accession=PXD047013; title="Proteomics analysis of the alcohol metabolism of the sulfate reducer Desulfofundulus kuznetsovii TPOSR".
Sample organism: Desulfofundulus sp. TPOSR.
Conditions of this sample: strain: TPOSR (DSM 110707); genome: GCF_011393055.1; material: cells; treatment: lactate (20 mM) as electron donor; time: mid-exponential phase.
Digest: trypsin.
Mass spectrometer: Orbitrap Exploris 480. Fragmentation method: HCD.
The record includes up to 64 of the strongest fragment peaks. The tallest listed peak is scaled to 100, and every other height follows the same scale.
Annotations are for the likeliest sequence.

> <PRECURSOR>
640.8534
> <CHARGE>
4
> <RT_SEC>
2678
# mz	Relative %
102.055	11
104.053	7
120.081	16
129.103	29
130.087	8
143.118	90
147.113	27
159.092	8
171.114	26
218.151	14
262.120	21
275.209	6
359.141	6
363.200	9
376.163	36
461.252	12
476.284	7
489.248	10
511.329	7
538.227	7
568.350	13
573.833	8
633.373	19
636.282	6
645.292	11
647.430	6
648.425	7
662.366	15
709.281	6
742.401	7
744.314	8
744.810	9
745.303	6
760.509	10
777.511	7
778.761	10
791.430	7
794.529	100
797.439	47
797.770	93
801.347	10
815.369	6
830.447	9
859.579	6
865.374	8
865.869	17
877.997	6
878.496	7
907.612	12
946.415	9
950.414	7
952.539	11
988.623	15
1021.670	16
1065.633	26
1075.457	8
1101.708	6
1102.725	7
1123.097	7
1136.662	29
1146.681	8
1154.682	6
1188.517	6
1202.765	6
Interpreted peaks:
ion	m/z
y1 +K	147.113
y2 +K	275.209
y5 +KML	647.430
y6 +L	760.509
y7 +V	859.579
y8 +E	988.623
y9 +I	1101.708
y10 +T	1202.765
y21+++	797.439
y22+++ +V	830.447
b2 +AV	171.114
y1-H2O	129.103
y1-NH3	130.087
a2	143.118
immonium E	102.055
immonium M	104.053
y21+++ 13C	797.770
Best candidate: AVGGEDRQTAMELTIEVLKMLKK [0.90]
PTMs: none
Molecular formula: C110H194N30O35S2
Bond coverage: 10 of 22
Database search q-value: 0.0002
Neutral mass: 2559.384 Da